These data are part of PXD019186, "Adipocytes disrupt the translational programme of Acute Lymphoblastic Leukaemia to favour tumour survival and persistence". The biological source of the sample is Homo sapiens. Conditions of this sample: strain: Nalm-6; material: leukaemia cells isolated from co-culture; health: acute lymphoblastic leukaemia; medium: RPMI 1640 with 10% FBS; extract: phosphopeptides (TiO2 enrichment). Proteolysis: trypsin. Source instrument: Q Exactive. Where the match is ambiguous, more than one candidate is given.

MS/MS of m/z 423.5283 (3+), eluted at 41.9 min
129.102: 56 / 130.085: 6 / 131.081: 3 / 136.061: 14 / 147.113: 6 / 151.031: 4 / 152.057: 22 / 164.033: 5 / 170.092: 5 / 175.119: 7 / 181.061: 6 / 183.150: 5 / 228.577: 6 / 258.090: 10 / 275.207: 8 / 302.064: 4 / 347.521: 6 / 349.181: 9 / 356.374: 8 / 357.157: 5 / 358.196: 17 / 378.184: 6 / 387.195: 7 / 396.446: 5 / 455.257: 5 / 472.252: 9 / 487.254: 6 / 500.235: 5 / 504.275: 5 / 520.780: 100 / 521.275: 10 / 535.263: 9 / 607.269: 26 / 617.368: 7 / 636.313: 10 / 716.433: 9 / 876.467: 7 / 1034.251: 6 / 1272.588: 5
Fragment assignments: {"y1-H2O": 129.10, "y1-NH3": 130.09, "y1": 147.11, "y2": 275.21, "y8(2+)": 487.25, "y4": 504.28, "y5": 617.37, "y6": 716.43, "y7": 876.47}
Top candidate: S(ph)QPC(cam)VLNDKK (confidence 90%)
PTMs: phosphorylation on S1 and carbamidomethylation on C4; Elemental formula: C49H86N15O20PS; Calculated monoisotopic mass: 1267.5632 Da; Precursor error: -0.1 ppm; From protein: Protein FAM53B (FAM53B, Q14153); Residues: 268-277; Organism: Homo sapiens; Observed mass: 1267.563 Da; Residues whose order the peaks leave open: S1-Q2, N7-D8